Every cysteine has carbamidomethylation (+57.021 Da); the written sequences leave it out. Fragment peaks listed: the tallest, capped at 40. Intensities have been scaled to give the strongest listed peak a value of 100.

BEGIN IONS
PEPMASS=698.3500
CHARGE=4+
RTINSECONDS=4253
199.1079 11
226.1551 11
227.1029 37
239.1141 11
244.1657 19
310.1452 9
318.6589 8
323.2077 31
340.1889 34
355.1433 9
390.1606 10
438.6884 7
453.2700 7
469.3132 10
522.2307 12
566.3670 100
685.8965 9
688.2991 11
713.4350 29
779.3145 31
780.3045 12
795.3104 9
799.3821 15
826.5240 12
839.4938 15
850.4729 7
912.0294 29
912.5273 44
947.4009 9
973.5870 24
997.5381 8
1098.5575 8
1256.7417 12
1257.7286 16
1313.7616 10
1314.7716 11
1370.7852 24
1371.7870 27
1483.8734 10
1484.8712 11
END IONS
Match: (ac)-CVECPPCPAPPVAGPSVFLFPPKPK
Confidence: 90%
Lower-ranked matches: -
Modified residues: acetylation on the N-terminus
Chemical formula: C129H196N30O33S3
Precursor error: -1.2 ppm
Matched intensity: 44%
Bonds covered: 10 of 24
From protein: Immunoglobulin heavy constant gamma 2 (IGHG2, P01859)
Protein positions: 103-127
Precursor neutral mass: 2789.371 Da
Order taken from the database: C1-A9, V12-A13, P15-V17, P22-K23, P24-K25
Fragment annotation:
226.1551: y2-H2O
244.1657: y2
323.2077: PPK internal
355.1433: CPP internal
469.3132: y4
566.3670: y5
713.4350: y6
826.5240: y7
839.4938: y16++
973.5870: y8
1256.7417: y11
1313.7616: y12
1314.7716: y12 M+1
1483.8734: y14
1484.8712: y14 M+1

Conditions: The sample under study is from Homo sapiens. Conditions of this sample: material: serum antibodies; clinical group: pemphigus; extract: desmoglein affinity column unbound fraction; method: LC-MS/MS, Q Exactive Plus. Peptides were fragmented with HCD.